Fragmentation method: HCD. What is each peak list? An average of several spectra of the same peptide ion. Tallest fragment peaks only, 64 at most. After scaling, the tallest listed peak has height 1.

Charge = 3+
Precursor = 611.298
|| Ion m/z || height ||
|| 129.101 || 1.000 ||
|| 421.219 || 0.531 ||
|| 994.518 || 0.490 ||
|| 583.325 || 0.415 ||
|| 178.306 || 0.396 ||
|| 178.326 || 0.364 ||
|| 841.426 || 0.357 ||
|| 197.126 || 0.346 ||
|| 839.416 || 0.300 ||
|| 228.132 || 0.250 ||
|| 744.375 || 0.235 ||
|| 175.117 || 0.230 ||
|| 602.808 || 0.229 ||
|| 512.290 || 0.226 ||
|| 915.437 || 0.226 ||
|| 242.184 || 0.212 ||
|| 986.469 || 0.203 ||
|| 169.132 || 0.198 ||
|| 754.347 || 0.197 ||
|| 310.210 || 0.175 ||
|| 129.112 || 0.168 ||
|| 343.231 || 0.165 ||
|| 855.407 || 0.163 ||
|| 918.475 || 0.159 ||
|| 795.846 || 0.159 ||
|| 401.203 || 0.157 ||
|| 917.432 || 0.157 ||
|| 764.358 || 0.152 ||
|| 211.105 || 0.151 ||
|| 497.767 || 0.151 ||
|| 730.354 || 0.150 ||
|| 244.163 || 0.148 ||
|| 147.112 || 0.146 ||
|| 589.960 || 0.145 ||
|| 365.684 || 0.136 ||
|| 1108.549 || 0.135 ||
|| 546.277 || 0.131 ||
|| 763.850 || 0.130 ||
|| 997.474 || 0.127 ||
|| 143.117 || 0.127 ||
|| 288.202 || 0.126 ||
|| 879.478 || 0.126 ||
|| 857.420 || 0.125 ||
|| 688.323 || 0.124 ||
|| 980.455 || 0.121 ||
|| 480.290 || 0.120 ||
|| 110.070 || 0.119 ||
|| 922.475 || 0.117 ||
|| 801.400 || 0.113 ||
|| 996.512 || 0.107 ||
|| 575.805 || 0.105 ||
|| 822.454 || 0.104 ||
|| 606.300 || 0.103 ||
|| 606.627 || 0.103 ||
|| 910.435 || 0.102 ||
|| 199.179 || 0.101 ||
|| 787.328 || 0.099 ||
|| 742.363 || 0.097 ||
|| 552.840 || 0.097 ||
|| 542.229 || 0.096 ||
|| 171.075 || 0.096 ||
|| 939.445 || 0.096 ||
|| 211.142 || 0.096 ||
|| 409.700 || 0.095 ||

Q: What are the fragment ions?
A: [(110.070, "imm(H)"), (129.112, "imm(R)"), (175.117, "y1"), (242.184, "b2"), (288.202, "y2"), (365.684, "y6++"), (401.203, "y7++"), (512.290, "y4"), (583.325, "y5"), (589.960, "parent-CH4SO+++"), (730.354, "y6"), (763.850, "y15-CH4SO++"), (764.358, "y15-CH4SO++ isotope"), (787.328, "y15-NH3++"), (795.846, "y15++"), (801.400, "y7"), (915.437, "y8"), (917.432, "b9"), (922.475, "y9-CH4SO"), (986.469, "y9")]

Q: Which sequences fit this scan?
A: LKAEDM[+15.9949]AAANAM[+15.9949]ASHLR (firm)

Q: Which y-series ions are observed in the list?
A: y1, y2, y4, y5, y6, y7, y8, y9 and y15.

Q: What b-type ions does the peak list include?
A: b2 and b9.